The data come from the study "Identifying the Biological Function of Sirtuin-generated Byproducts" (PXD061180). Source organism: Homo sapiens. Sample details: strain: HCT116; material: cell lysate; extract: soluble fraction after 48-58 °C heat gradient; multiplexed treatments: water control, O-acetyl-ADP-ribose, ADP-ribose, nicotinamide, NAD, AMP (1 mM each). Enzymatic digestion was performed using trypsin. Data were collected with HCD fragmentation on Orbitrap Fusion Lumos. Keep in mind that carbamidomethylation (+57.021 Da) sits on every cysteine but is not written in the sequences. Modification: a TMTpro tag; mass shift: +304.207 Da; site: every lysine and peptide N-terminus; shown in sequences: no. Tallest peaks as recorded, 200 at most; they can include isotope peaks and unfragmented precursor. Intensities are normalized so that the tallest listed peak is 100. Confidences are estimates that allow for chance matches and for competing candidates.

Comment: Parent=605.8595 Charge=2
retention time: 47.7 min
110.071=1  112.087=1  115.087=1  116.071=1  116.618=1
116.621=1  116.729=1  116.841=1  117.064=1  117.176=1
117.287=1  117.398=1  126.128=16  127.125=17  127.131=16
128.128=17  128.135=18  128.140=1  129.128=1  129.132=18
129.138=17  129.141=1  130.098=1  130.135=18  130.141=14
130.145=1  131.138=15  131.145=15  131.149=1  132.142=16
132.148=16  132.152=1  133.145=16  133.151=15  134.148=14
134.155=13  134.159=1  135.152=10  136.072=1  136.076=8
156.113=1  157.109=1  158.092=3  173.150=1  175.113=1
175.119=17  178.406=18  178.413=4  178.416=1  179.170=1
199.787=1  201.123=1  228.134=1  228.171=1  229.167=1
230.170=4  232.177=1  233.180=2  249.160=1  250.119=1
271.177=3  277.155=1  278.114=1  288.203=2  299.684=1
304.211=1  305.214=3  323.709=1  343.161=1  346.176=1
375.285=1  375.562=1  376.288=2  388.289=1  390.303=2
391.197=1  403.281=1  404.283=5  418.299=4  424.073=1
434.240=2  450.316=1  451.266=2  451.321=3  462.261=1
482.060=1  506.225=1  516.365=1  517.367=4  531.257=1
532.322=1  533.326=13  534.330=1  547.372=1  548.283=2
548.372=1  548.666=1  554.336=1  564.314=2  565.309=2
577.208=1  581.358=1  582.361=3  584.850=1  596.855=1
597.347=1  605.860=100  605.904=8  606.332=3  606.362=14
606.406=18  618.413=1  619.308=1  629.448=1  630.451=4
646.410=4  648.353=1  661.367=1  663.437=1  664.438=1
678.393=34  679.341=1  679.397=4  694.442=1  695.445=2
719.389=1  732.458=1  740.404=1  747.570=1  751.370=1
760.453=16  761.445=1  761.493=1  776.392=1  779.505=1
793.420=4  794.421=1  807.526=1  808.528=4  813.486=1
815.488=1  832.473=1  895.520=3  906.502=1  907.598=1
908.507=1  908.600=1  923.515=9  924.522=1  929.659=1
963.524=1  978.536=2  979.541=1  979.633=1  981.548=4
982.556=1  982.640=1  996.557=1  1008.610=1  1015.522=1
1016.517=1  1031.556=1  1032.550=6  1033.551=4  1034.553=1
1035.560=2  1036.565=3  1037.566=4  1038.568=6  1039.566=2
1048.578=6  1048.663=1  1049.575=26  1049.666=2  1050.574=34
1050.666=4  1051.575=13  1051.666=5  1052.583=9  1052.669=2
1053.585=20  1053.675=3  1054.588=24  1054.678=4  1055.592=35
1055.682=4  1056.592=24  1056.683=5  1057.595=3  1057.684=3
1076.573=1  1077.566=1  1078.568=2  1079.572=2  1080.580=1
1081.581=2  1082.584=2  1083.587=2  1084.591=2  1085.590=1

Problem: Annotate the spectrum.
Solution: 175.12 is y1 +R, 288.20 is y2 +L, 451.27 is y3 +Y, 565.31 is y4 +N, 678.39 is y5 +L, 793.42 is y6 +D, 418.30 is b1 +I, 533.33 is b2 +D, 646.41 is b3 +L, 760.45 is b4 +N, 923.52 is b5 +Y, 157.11 is y1-H2O, 158.09 is y1-NH3, 271.18 is y2-NH3, 434.24 is y3-NH3, 548.28 is y4-NH3, 661.37 is y5-NH3, 776.39 is y6-NH3, 390.30 is a1, 618.41 is a3, 732.46 is a4, 895.52 is a5, 596.86 is precursor-H2O²⁺, 597.35 is precursor-NH3²⁺, 605.86 is precursor²⁺, 343.16 is int. DLN, 391.20 is int. LNY, 506.23 is int. DLNY, 112.09 is immonium R-NH3, 136.08 is immonium Y, 305.21 is whole tag, 126.13 is tag reporter, 127.13 is tag reporter, 127.13 is tag reporter, 128.13 is tag reporter, 128.14 is tag reporter, 128.14 is tag reporter, 129.13 is tag reporter, 129.13 is tag reporter, 129.14 is tag reporter, 129.14 is tag reporter, 130.14 is tag reporter, 130.14 is tag reporter, 130.15 is tag reporter, 131.14 is tag reporter, 131.15 is tag reporter, 131.15 is tag reporter, 132.14 is tag reporter, 132.15 is tag reporter, 132.15 is tag reporter, 133.15 is tag reporter, 133.15 is tag reporter, 134.15 is tag reporter, 134.16 is tag reporter, 134.16 is tag reporter, 135.15 is tag reporter, 534.33 is b2 isotope, 606.36 is precursor²⁺ isotope, 679.40 is y5 isotope, 794.42 is y6 isotope, 924.52 is b5 isotope

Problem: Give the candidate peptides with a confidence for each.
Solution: IDLNYLR (confident, 99%)
Probable second peptide in the scan: IDDIFER [z=2] - 564.31 is y4, 648.35 is b3, 679.34 is y5, 908.51 is b5